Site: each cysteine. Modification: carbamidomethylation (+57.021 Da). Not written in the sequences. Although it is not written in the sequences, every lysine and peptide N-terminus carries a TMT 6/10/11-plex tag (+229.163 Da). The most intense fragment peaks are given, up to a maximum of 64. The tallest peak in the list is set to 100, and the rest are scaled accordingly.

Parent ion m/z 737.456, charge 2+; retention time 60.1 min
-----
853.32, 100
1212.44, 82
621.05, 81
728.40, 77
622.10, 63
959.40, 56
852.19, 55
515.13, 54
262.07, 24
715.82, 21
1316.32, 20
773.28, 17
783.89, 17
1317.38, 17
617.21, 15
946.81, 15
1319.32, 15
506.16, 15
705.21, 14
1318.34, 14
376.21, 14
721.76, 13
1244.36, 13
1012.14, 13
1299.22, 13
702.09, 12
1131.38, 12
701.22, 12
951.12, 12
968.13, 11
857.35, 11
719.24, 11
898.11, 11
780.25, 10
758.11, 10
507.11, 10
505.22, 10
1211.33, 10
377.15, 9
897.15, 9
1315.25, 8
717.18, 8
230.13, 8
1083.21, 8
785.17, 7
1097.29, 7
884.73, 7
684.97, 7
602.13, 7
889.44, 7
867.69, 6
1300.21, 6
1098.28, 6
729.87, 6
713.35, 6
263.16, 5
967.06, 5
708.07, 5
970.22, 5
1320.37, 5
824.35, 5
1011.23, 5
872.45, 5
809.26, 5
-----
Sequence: LGDSVGVLQK (prob. 99%)
Chemical formula: C60[13C]8H118N14[15N]2O19 | Theoretical neutral mass: 1472.8968 Da | Cleavages seen: 7 of 9 | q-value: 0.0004 | Protein's organism: Mus musculus | Measured neutral mass: 1472.897 Da
Peaks accounted for:
376.21  y1
617.21  y3
773.28  y5
872.45  y6
959.40  y7
1131.38  y9
515.13  b3
602.13  b4
701.22  b5
758.11  b6
857.35  b7
728.40  prec-H2O^2

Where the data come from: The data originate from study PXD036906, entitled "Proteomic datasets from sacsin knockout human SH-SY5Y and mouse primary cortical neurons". Species sampled: Mus musculus. Proteolysis was carried out with trypsin. Method used for fragmentation: CID. Expect fragment mass errors of up to 0.5 m/z.